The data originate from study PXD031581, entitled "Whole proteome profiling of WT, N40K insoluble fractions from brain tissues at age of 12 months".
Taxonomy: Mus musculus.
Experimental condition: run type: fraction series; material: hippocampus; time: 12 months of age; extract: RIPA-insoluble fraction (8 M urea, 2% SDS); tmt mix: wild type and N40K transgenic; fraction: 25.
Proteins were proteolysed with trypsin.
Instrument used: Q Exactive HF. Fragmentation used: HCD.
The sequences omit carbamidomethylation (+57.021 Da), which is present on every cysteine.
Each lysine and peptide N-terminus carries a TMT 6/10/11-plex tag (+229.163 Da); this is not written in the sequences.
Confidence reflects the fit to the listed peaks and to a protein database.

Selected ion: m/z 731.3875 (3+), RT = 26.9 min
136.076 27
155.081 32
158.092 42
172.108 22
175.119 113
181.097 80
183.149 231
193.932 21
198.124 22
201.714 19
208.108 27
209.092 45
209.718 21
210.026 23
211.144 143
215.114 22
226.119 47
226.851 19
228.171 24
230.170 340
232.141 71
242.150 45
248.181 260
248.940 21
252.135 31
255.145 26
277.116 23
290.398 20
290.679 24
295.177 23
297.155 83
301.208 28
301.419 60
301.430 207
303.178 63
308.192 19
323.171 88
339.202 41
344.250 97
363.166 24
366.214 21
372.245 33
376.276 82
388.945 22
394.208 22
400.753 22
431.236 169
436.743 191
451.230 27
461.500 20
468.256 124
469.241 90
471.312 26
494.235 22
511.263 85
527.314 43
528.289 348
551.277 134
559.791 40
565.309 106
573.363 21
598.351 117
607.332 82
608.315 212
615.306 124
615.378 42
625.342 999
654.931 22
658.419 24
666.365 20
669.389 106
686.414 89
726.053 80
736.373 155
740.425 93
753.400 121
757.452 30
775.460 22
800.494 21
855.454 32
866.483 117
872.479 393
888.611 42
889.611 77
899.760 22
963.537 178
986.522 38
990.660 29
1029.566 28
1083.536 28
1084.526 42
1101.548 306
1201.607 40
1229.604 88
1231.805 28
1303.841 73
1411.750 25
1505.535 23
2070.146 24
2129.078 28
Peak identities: 175.119 -> y1; 232.141 -> y2; 303.178 -> y3; 431.236 -> y5; 528.289 -> y6; 625.342 -> y7; 753.400 -> y8; 866.483 -> y9; 963.537 -> y10; 615.378 -> b4; 308.192 -> b4++; 686.414 -> b5; 757.452 -> b6; 872.479 -> b7; 436.743 -> b7++; 986.522 -> b9; 1101.548 -> b10; 551.277 -> b10++; 1229.604 -> b11; 615.306 -> b11++; 158.092 -> y1-NH3; 215.114 -> y2-NH3; 511.263 -> y6-NH3; 608.315 -> y7-NH3; 736.373 -> y8-NH3; 527.314 -> b3-NH3; 598.351 -> b4-NH3; 669.389 -> b5-NH3; 740.425 -> b6-NH3; 855.454 -> b7-NH3; 1083.536 -> b10-H2O; 1084.526 -> b10-NH3; 658.419 -> a5; 1201.607 -> a11; 155.081 -> int. PG; 183.149 -> int. PL-CO; 198.124 -> int. QP-CO; 211.144 -> int. PL; 226.119 -> int. QP; 242.150 -> int. LQ; 252.135 -> int. PPG; 297.155 -> int. PGAA; 323.171 -> int. QPP; 339.202 -> int. QPL; 394.208 -> int. PPGAA; 451.230 -> int. PPGAAG; 230.170 -> cleaved tag
Best candidate: RSAAAADGGDQPLQPPGAAGR
Estimated confidence: high
Not ruled out: nothing close
Modifications: only the fixed ones
Chemical formula: C88[13C]4H151N30[15N]O31
Calculated monoisotopic mass: 2191.1297 Da
Precursor error: +5.0 ppm
Bond coverage: 15 of 20
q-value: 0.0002
Protein match: XK-related protein 6 (Xkr6, E9Q6C8)
Residues: 82-102
Species: Mus musculus
Measured neutral mass: 2191.141 Da